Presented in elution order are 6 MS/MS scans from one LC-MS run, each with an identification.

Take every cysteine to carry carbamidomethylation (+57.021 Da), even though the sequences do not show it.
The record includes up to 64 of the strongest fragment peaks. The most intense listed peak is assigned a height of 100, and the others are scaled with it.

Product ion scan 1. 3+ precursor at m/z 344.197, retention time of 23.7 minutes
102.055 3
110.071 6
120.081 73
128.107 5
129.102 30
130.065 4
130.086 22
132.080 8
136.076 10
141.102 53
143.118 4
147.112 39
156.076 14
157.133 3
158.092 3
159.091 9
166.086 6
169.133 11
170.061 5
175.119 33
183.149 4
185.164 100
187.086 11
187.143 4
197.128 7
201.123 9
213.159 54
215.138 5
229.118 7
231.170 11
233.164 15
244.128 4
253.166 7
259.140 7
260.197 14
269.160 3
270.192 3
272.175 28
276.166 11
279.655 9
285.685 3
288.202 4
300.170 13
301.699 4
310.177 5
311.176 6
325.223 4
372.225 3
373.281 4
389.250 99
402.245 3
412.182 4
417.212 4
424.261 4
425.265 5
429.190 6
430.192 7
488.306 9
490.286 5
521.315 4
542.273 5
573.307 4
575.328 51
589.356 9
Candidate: KDEGIDLLK [fairly confident, 90%]
Chemical formula: C45H79N11O16; Bond coverage: 7 of 8
Fragment annotation:
102.055 3 imm(E)
110.071 6 unassigned
120.081 73 unassigned
128.107 5 unassigned
129.102 30 y1-H2O+
130.065 4 unassigned
130.086 22 y1-NH3+
132.080 8 unassigned
136.076 10 unassigned
141.102 53 unassigned
143.118 4 unassigned
147.112 39 y1+
156.076 14 unassigned
157.133 3 unassigned
158.092 3 unassigned
159.091 9 unassigned
166.086 6 unassigned
169.133 11 unassigned
170.061 5 unassigned
175.119 33 unassigned
183.149 4 unassigned
185.164 100 unassigned
187.086 11 b3++
187.143 4 y3++
197.128 7 unassigned
201.123 9 unassigned
213.159 54 unassigned
215.138 5 unassigned
229.118 7 unassigned
231.170 11 unassigned
233.164 15 unassigned
244.128 4 b2+
253.166 7 unassigned
259.140 7 unassigned
260.197 14 y2+
269.160 3 unassigned
270.192 3 unassigned
272.175 28 unassigned
276.166 11 unassigned
279.655 9 unassigned
285.685 3 unassigned
288.202 4 unassigned
300.170 13 unassigned
301.699 4 unassigned
310.177 5 unassigned
311.176 6 unassigned
325.223 4 unassigned
372.225 3 unassigned
373.281 4 y3+
389.250 99 unassigned
402.245 3 unassigned
412.182 4 b4-H2O+
417.212 4 unassigned
424.261 4 unassigned
425.265 5 unassigned
429.190 6 unassigned
430.192 7 b4+
488.306 9 y4+
490.286 5 unassigned
521.315 4 unassigned
542.273 5 unassigned
573.307 4 unassigned
575.328 51 unassigned
589.356 9 unassigned

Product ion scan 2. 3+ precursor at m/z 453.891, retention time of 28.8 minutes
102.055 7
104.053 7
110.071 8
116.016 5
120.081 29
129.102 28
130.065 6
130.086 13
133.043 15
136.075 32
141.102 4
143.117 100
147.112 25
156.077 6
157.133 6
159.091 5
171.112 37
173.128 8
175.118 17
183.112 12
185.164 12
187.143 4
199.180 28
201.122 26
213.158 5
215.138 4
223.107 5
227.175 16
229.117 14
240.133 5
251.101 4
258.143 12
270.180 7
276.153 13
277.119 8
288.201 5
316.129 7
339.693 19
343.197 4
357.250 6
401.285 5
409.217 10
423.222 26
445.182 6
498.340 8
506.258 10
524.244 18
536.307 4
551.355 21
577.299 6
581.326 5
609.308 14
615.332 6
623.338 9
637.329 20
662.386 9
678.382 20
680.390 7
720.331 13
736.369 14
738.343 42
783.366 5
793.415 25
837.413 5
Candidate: KVDYACSLFEK [confident, 99%]
Chemical formula: C61H94N14O19S; Bond coverage: 8 of 10
Fragment annotation:
102.055 7 imm(E)
104.053 7 unassigned
110.071 8 unassigned
116.016 5 unassigned
120.081 29 imm(F)
129.102 28 y1-H2O+
130.065 6 unassigned
130.086 13 y1-NH3+
133.043 15 imm(C(cam))
136.075 32 imm(Y)
141.102 4 unassigned
143.117 100 unassigned
147.112 25 y1+
156.077 6 unassigned
157.133 6 unassigned
159.091 5 unassigned
171.112 37 unassigned
173.128 8 unassigned
175.118 17 unassigned
183.112 12 unassigned
185.164 12 unassigned
187.143 4 unassigned
199.180 28 unassigned
201.122 26 unassigned
213.158 5 unassigned
215.138 4 unassigned
223.107 5 unassigned
227.175 16 unassigned
229.117 14 unassigned
240.133 5 unassigned
251.101 4 unassigned
258.143 12 y2-H2O+
270.180 7 unassigned
276.153 13 y2+
277.119 8 unassigned
288.201 5 unassigned
316.129 7 unassigned
339.693 19 unassigned
343.197 4 b3+
357.250 6 unassigned
401.285 5 unassigned
409.217 10 unassigned
423.222 26 y3+
445.182 6 unassigned
498.340 8 unassigned
506.258 10 b4+
524.244 18 unassigned
536.307 4 y4+
551.355 21 unassigned
577.299 6 b5+
581.326 5 unassigned
609.308 14 unassigned
615.332 6 unassigned
623.338 9 y5+
637.329 20 unassigned
662.386 9 unassigned
678.382 20 unassigned
680.390 7 unassigned
720.331 13 unassigned
736.369 14 unassigned
738.343 42 unassigned
783.366 5 y6+
793.415 25 unassigned
837.413 5 unassigned

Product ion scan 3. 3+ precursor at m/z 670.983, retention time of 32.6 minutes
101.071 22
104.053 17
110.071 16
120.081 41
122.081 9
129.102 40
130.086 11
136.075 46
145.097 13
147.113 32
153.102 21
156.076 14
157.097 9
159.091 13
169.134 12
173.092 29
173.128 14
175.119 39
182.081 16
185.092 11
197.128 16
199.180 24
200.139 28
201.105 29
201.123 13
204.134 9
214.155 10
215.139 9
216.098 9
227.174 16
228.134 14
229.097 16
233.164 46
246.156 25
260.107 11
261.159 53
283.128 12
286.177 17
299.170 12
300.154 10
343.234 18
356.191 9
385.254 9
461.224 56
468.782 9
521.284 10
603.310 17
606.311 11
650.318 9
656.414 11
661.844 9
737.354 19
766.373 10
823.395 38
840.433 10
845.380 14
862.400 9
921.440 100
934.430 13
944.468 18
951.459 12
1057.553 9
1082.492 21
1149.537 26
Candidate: NLQTYNGAPMPSSEQAFR [fairly confident, 90%]
Chemical formula: C86H131N25O29S; Bond coverage: 8 of 17
Fragment annotation:
101.071 22 imm(Q)
104.053 17 imm(M)
110.071 16 unassigned
120.081 41 imm(F)
122.081 9 unassigned
129.102 40 unassigned
130.086 11 unassigned
136.075 46 imm(Y)
145.097 13 unassigned
147.113 32 unassigned
153.102 21 unassigned
156.076 14 unassigned
157.097 9 unassigned
159.091 13 unassigned
169.134 12 unassigned
173.092 29 unassigned
173.128 14 unassigned
175.119 39 y1+
182.081 16 unassigned
185.092 11 unassigned
197.128 16 unassigned
199.180 24 unassigned
200.139 28 a2+
201.105 29 unassigned
201.123 13 unassigned
204.134 9 unassigned
214.155 10 unassigned
215.139 9 unassigned
216.098 9 unassigned
227.174 16 unassigned
228.134 14 b2+
229.097 16 unassigned
233.164 46 unassigned
246.156 25 unassigned
260.107 11 unassigned
261.159 53 unassigned
283.128 12 unassigned
286.177 17 unassigned
299.170 12 unassigned
300.154 10 unassigned
343.234 18 unassigned
356.191 9 b3+
385.254 9 unassigned
461.224 56 y8++
468.782 9 unassigned
521.284 10 y4+
603.310 17 unassigned
606.311 11 unassigned
650.318 9 y5+
656.414 11 unassigned
661.844 9 unassigned
737.354 19 y6+
766.373 10 unassigned
823.395 38 unassigned
840.433 10 unassigned
845.380 14 b8-NH3+
862.400 9 b8+
921.440 100 y8+
934.430 13 unassigned
944.468 18 unassigned
951.459 12 unassigned
1057.553 9 unassigned
1082.492 21 unassigned
1149.537 26 y10+

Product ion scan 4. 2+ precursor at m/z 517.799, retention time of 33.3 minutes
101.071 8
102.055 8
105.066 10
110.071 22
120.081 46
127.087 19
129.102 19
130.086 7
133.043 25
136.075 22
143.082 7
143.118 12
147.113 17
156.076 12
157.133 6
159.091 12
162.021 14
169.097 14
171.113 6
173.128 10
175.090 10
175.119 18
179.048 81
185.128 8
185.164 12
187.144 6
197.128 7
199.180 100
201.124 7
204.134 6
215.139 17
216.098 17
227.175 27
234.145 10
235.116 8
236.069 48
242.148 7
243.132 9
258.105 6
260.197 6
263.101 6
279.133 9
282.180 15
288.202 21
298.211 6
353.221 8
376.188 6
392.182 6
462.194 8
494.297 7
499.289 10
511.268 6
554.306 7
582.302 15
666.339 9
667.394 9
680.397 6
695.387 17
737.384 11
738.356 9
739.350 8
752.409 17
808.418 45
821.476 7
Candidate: LIAAGDFISK [confident, 99%]
Chemical formula: C48H79N11O14; Bond coverage: 6 of 9
Fragment annotation:
101.071 8 unassigned
102.055 8 unassigned
105.066 10 unassigned
110.071 22 unassigned
120.081 46 imm(F)
127.087 19 unassigned
129.102 19 y1-H2O+
130.086 7 y1-NH3+
133.043 25 unassigned
136.075 22 unassigned
143.082 7 unassigned
143.118 12 unassigned
147.113 17 y1+
156.076 12 unassigned
157.133 6 unassigned
159.091 12 unassigned
162.021 14 unassigned
169.097 14 unassigned
171.113 6 unassigned
173.128 10 unassigned
175.090 10 unassigned
175.119 18 unassigned
179.048 81 unassigned
185.128 8 unassigned
185.164 12 unassigned
187.144 6 unassigned
197.128 7 unassigned
199.180 100 a2+
201.124 7 unassigned
204.134 6 unassigned
215.139 17 unassigned
216.098 17 unassigned
227.175 27 b2+
234.145 10 y2+
235.116 8 unassigned
236.069 48 unassigned
242.148 7 unassigned
243.132 9 unassigned
258.105 6 unassigned
260.197 6 unassigned
263.101 6 unassigned
279.133 9 unassigned
282.180 15 unassigned
288.202 21 unassigned
298.211 6 b3+
353.221 8 unassigned
376.188 6 internal DFI
392.182 6 unassigned
462.194 8 unassigned
494.297 7 y4+
499.289 10 unassigned
511.268 6 unassigned
554.306 7 unassigned
582.302 15 unassigned
666.339 9 y6+
667.394 9 unassigned
680.397 6 unassigned
695.387 17 unassigned
737.384 11 y7+
738.356 9 unassigned
739.350 8 unassigned
752.409 17 unassigned
808.418 45 y8+
821.476 7 unassigned

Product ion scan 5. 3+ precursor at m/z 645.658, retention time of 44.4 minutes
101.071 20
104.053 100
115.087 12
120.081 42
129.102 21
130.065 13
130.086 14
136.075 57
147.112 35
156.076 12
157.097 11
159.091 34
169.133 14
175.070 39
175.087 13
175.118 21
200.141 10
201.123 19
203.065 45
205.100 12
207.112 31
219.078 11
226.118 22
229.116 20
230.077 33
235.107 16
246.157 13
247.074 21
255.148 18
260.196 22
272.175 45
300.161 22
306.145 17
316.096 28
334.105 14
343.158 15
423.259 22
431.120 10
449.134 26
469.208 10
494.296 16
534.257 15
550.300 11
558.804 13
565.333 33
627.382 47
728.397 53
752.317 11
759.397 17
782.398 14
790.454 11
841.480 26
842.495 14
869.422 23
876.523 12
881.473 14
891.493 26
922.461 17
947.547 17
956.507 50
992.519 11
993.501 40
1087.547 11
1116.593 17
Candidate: SFNNDLQPQTYPEILR [fairly confident, 90%]
Chemical formula: C86H131N23O28; Bond coverage: 6 of 15
Fragment annotation:
101.071 20 imm(Q)
104.053 100 unassigned
115.087 12 unassigned
120.081 42 imm(F)
129.102 21 unassigned
130.065 13 unassigned
130.086 14 unassigned
136.075 57 imm(Y)
147.112 35 unassigned
156.076 12 unassigned
157.097 11 unassigned
159.091 34 unassigned
169.133 14 unassigned
175.070 39 unassigned
175.087 13 unassigned
175.118 21 y1+
200.141 10 unassigned
201.123 19 unassigned
203.065 45 unassigned
205.100 12 unassigned
207.112 31 a2+
219.078 11 unassigned
226.118 22 unassigned
229.116 20 unassigned
230.077 33 unassigned
235.107 16 b2+
246.157 13 unassigned
247.074 21 unassigned
255.148 18 unassigned
260.196 22 unassigned
272.175 45 unassigned
300.161 22 unassigned
306.145 17 unassigned
316.096 28 unassigned
334.105 14 unassigned
343.158 15 unassigned
423.259 22 unassigned
431.120 10 unassigned
449.134 26 unassigned
469.208 10 unassigned
494.296 16 unassigned
534.257 15 unassigned
550.300 11 y9-NH3++
558.804 13 y9++
565.333 33 unassigned
627.382 47 y5+
728.397 53 unassigned
752.317 11 unassigned
759.397 17 unassigned
782.398 14 unassigned
790.454 11 y6+
841.480 26 unassigned
842.495 14 unassigned
869.422 23 unassigned
876.523 12 unassigned
881.473 14 unassigned
891.493 26 y7+
922.461 17 unassigned
947.547 17 unassigned
956.507 50 unassigned
992.519 11 unassigned
993.501 40 unassigned
1087.547 11 unassigned
1116.593 17 y9+
Another precursor seems to contribute: DSMDLYAAYIK, 2+, precursor 645.31. Ions: y1+ 147.112, b2+ 203.065, y2+ 260.196, b3+ 334.105, y3+ 423.259, b4+ 449.134, y4+ 494.296, y5+ 565.333, y6+ 728.397, y7+ 841.480, y8+ 956.507, y9+ 1087.547

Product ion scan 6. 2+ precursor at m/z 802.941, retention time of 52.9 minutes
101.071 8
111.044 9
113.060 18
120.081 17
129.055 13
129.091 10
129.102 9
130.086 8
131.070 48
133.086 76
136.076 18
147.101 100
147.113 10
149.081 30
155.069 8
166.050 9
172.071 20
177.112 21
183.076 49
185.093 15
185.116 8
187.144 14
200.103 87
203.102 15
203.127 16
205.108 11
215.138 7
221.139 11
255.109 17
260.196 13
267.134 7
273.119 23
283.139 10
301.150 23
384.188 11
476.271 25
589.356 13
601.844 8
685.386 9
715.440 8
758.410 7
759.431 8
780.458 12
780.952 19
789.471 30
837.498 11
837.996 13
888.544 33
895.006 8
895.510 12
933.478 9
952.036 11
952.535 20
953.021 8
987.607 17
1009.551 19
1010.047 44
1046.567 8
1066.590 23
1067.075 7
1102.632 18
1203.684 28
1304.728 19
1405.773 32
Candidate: AQTTTDVVSLLSEIK [confident, 99%]
Chemical formula: C69H121N17O26; Bond coverage: 11 of 14
Fragment annotation:
101.071 8 imm(Q)
111.044 9 unassigned
113.060 18 unassigned
120.081 17 unassigned
129.055 13 unassigned
129.091 10 unassigned
129.102 9 y1-H2O+
130.086 8 y1-NH3+
131.070 48 unassigned
133.086 76 unassigned
136.076 18 unassigned
147.101 100 unassigned
147.113 10 y1+
149.081 30 unassigned
155.069 8 unassigned
166.050 9 unassigned
172.071 20 unassigned
177.112 21 unassigned
183.076 49 b2-NH3+
185.093 15 unassigned
185.116 8 unassigned
187.144 14 unassigned
200.103 87 b2+
203.102 15 unassigned
203.127 16 unassigned
205.108 11 unassigned
215.138 7 unassigned
221.139 11 unassigned
255.109 17 unassigned
260.196 13 y2+
267.134 7 unassigned
273.119 23 unassigned
283.139 10 b3-H2O+
301.150 23 b3+
384.188 11 b4-H2O+
476.271 25 y4+
589.356 13 y5+
601.844 8 unassigned
685.386 9 unassigned
715.440 8 unassigned
758.410 7 y14-H2O++
759.431 8 unassigned
780.458 12 unassigned
780.952 19 unassigned
789.471 30 y7+
837.498 11 unassigned
837.996 13 unassigned
888.544 33 y8+
895.006 8 unassigned
895.510 12 unassigned
933.478 9 unassigned
952.036 11 unassigned
952.535 20 unassigned
953.021 8 unassigned
987.607 17 y9+
1009.551 19 unassigned
1010.047 44 unassigned
1046.567 8 unassigned
1066.590 23 unassigned
1067.075 7 unassigned
1102.632 18 y10+
1203.684 28 y11+
1304.728 19 y12+
1405.773 32 y13+

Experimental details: Taxon: Arabidopsis thaliana. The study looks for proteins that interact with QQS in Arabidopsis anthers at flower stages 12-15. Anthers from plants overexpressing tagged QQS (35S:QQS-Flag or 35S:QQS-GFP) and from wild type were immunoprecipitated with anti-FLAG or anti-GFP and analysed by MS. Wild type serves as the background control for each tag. Conditions of this sample: material: anthers; time: flower stage 12-15; genotype: QQS overexpression (35S:QQS-GFP); extract: anti-GFP immunoprecipitation. Proteolysis: trypsin. Note that the data were acquired on LTQ with HCD fragmentation.